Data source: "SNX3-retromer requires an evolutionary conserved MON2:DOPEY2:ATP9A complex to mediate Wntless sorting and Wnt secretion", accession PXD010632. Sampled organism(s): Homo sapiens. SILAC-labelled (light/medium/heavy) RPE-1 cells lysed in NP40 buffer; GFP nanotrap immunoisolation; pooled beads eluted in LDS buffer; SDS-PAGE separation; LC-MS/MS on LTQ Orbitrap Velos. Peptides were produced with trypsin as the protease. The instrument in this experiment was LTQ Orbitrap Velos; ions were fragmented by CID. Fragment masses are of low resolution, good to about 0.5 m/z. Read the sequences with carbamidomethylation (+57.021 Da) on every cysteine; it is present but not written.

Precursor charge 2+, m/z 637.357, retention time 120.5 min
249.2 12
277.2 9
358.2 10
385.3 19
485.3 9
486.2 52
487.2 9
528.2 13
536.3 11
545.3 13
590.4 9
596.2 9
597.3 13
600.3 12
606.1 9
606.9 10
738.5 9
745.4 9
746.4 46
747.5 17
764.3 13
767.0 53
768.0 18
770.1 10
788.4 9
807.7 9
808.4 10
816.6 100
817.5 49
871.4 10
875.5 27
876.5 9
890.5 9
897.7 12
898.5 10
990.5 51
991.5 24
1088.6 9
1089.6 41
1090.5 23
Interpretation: IAVDELFTSLR[Label:13C(6)15N(4)] (99%)
Modifications: a heavy SILAC label on R11
Bonds covered: 6 of 10
From protein: Sec1 family domain-containing protein 2 (SCFD2, Q8WU76)
Organism: Homo sapiens
Residues whose order the peaks leave open: I1-A2, L6-F7, S9-R11
Marked peaks: y4 at 486.2, y8 at 990.5, y6 at 746.4, y9 at 1089.6, y7 at 875.5, y8+i at 991.5, y9+i at 1090.5, y3 at 385.3, y6+i at 747.5, y9²⁺ at 545.3, b5 at 528.2, b8-H2O at 871.4, y4+i at 487.2, y7+i at 876.5, b7 at 788.4